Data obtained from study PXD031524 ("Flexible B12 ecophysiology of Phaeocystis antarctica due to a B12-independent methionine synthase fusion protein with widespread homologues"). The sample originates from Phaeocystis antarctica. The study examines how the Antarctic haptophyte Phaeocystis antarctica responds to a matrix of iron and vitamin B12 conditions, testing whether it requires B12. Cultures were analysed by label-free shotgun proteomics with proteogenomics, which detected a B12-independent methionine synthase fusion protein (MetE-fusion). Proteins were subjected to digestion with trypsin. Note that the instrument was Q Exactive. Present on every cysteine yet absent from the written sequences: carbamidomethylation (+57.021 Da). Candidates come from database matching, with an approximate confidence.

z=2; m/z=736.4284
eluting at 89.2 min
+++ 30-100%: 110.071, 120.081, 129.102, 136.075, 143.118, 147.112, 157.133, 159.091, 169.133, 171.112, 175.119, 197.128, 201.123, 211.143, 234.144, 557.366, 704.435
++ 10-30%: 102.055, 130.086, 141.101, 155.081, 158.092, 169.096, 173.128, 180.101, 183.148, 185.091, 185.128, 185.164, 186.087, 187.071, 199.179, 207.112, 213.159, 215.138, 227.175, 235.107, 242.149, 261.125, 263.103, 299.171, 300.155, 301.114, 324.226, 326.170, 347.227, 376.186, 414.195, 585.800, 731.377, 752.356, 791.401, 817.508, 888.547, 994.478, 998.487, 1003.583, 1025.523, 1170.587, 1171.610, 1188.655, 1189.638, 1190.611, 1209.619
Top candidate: VALGQDALFPIISK
Reliability: 99%
Modifications: none; Molecular formula: C69H114N16O19; Precursor error: -1.6 ppm; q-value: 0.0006; Protein match: Uncharacterized protein (PANT1444_LOCUS8497, A0A7S0HFU8); Stretches of unproven order: V1-A2, G4-Q5, P10-I11
Assigned peaks:
y1 147.11
y2 234.14
y3 347.23
y5 557.37
y6 704.44
y7 817.51
y8 888.55
y9 1003.58
y11 1188.66
b2 171.11
y1-H2O 129.10
y1-NH3 130.09
a2 143.12
internal ALG 242.15
internal LGQ 299.17
internal DAL 300.16
internal GQD 301.11
internal PII 324.23
internal LGQD 414.20
imm. F 120.08